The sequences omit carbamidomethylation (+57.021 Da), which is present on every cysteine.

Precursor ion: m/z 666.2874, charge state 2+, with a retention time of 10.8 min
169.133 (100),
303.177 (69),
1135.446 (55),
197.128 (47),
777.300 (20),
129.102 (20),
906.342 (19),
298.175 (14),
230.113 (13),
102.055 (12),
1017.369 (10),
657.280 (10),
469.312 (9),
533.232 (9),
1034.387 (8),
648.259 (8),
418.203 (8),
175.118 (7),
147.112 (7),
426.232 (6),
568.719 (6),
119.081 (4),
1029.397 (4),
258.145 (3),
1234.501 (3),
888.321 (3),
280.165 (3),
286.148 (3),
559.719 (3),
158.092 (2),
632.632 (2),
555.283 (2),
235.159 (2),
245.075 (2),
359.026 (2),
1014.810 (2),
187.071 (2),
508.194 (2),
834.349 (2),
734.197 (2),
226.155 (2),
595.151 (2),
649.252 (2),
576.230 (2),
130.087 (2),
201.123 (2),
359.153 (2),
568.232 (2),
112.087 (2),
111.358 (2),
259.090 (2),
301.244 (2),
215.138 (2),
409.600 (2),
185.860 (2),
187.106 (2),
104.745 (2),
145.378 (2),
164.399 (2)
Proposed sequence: PVTQEEDDDQR
Confidence in the match: 99%
Modifications: none; Elemental formula: C52H82N16O25; Bond coverage: 10 of 10; Source protein: Structural maintenance of chromosomes protein 6 (SMC6, Q96SB8); Residues: 1081-1091; Species: Homo sapiens; Neutral mass: 1330.560 Da
Fragment matches:
102.06: imm(E)
112.09: imm(R-NH3)
158.09: y1-NH3
169.13: a2
175.12: y1
197.13: b2
201.12: internal-VT
230.11: internal-TQ
245.08: internal-ED
259.09: internal-EE
280.17: b3-H2O
286.15: y2-NH3
298.18: b3
303.18: y2
359.15: internal-TQE
418.20: y3
426.23: b4
533.23: y4
555.28: b5
559.72: y9-NH3++
568.23: y9++
648.26: y5
657.28: prec-H2O++
777.30: y6
888.32: y7-H2O
906.34: y7
1017.37: y8-NH3
1029.40: b9
1034.39: y8
1135.45: y9
1234.50: y10

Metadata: Taxon: Homo sapiens. Conditions of this sample: strain: K562; treatment: none (nuclear proteome); extract: nuclear extract, FASP digest; method: label-free, SAX fractionation; fraction: SAX pH 3. Proteolysis was carried out with trypsin. These are HCD spectra.